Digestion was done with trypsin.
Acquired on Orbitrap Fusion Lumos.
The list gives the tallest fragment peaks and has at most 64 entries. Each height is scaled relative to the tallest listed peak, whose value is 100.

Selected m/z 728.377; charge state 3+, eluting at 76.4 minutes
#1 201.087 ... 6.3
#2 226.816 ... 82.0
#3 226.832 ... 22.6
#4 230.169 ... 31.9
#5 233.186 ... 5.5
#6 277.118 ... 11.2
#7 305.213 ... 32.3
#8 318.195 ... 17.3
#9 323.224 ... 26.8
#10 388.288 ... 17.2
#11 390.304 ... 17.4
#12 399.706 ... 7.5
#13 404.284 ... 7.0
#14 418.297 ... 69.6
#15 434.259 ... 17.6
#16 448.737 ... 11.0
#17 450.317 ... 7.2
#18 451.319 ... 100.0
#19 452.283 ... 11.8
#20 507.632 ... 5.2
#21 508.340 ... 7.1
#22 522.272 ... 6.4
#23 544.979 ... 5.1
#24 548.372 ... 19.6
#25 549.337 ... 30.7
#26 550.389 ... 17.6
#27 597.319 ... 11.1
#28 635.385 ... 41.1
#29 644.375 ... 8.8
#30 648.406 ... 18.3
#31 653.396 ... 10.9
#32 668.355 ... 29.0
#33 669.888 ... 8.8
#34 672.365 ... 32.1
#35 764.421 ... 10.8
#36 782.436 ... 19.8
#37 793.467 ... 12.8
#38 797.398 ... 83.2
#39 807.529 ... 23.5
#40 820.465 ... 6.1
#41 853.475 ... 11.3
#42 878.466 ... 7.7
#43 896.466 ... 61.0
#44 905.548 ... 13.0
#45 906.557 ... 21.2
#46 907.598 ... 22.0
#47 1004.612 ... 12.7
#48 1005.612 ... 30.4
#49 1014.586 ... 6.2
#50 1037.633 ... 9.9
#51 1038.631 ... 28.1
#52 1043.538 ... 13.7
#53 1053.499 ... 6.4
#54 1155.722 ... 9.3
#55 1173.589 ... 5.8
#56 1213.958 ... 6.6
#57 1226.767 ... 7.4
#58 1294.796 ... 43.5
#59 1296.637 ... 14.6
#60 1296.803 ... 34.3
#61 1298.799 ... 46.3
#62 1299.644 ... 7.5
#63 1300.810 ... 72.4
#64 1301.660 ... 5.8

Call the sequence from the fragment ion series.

Precursor: m/z 728.377; charge: 3+; neutral mass: 2182.109 Da.

y ladder (C-terminus first), start = water + proton (19.018):
y1 451.319: +432.301 = K(+304.21)
y(n) 653.396: +202.077 = maybe A + M, or C + V, or D + S, or T + T; order not shown
y(n) 782.436: +129.040 = E
y(n) 853.475: +71.039 = A
Taking the last y ion from MH+ leaves 1329.64 = residues not identified by this step

b ladder (N-terminus first), start = proton (1.007):
b1 434.259: +433.252 = E with the terminal +304.21
b2 597.319: +163.060 = Y
b3 668.355: +71.036 = A
b4 797.398: +129.043 = E
b5 896.466: +99.068 = V
b6 1043.538: +147.072 = F

The complement of y 853.475 lies 287.11 from b 1043.538: maybe T + W; order not shown

Combined: [+304.2071]-EYAEVF<gap 287.11>AE<gap 202.077>K[+304.2071]. These steps give only the mass of each gap.

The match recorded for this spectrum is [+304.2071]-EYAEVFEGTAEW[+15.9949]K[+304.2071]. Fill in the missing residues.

- EGT: calculated 287.112, observed 287.11
- W[+15.9949]: calculated 202.074, observed 202.077
The whole peptide comes to 2182.108 Da, against 2182.109 measured.

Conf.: 0.90
Fragment matches:
  305.213 intact tag
  434.259 b1+
  451.319 y1+
  597.319 b2+
  635.385 y2-H2O+
  653.396 y2+
  668.355 b3+
  764.421 y3-H2O+
  782.436 y3+
  797.398 b4+
  853.475 y4+
  878.466 b5-H2O+
  896.466 b5+
  1043.538 b6+